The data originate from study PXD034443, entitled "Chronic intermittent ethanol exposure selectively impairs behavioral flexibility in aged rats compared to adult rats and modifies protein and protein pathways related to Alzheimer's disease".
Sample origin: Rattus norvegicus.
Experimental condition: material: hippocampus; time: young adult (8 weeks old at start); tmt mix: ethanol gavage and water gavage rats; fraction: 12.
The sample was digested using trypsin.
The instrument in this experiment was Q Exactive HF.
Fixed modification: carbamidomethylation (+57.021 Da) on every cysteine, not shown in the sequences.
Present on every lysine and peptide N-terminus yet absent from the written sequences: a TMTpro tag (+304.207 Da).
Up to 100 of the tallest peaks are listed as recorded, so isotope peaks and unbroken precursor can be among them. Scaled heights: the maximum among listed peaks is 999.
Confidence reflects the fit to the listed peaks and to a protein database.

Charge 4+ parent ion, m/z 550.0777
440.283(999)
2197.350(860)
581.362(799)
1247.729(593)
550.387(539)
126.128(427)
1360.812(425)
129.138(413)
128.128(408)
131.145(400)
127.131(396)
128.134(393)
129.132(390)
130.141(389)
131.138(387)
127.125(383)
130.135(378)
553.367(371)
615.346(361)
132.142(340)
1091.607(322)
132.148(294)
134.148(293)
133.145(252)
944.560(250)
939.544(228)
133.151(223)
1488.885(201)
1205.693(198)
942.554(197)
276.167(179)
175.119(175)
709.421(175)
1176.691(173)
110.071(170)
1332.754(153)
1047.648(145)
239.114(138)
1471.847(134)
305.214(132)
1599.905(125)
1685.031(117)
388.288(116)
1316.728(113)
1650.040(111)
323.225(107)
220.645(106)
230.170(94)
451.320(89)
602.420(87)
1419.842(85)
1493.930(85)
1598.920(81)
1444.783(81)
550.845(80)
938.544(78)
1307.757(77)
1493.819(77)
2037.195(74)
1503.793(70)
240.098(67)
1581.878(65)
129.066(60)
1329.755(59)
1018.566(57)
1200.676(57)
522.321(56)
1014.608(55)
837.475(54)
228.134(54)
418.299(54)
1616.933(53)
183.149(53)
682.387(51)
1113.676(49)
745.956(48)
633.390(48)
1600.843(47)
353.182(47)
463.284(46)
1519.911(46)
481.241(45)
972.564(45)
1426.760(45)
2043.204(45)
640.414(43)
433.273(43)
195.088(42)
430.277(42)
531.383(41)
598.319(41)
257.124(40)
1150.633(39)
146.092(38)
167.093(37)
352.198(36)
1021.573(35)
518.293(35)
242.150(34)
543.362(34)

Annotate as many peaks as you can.
y1+ +R at 175.119, y2+ +T at 276.167, y4+ +LE at 518.293, y5+ +P at 615.346, y6+ +K at 1047.648, y7+ +E at 1176.691, y8+ +A at 1247.729, y9+ +L at 1360.812, y11+ +QQ at 1616.933, b2+ +YL at 581.362, b3+ +Q at 709.421, b4+ +Q at 837.475, b7+ +LAE at 1150.633, y5-NH3+ at 598.319, y10-NH3+ at 1471.847, y11-H2O+ at 1598.920, y11-NH3+ at 1599.905, a1+ at 440.283, a2+ at 553.367, int LQ at 242.150, int QQ at 257.124, int AEK at 633.390, tag ion at 305.214, reporter at 126.128, reporter at 127.125, reporter at 127.131, reporter at 128.128, reporter at 128.134, reporter at 129.132, reporter at 129.138, reporter at 130.135, reporter at 130.141, reporter at 131.138, reporter at 131.145, reporter at 132.142, reporter at 132.148, reporter at 133.145, reporter at 133.151, reporter at 134.148

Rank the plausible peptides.
YLQQLAEKPLETR 98%